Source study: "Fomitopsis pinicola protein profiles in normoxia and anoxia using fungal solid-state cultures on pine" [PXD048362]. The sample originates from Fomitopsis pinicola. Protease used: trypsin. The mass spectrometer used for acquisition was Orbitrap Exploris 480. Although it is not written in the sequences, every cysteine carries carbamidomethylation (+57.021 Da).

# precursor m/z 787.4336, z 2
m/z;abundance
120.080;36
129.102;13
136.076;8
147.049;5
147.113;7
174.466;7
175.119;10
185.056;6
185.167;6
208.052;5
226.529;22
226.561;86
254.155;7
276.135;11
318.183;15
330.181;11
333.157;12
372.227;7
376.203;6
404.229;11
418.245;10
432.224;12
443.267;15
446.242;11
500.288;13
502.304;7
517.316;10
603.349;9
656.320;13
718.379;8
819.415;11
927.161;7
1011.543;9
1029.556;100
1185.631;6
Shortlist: {"LGFAGVPITDTGALGGK": "high"}
Error: +0.9 ppm
Explained intensity: 50%
Cleavages seen: 9 of 16
Observed mass: 1572.853 Da
Stretches of unproven order: L1-F3, P7-I8, G12-G16
Fragment matches:
120.080  immonium F
129.102  y(1)-H2O
147.113  y(1)
276.135  internal GFA
318.183  b(3)
333.157  internal GFAG
418.245  a(5)
446.242  b(5)
502.304  y(6)
603.349  y(7)
718.379  y(8)
819.415  y(9)
1011.543  y(11)-H2O
1029.556  y(11)
1185.631  y(13)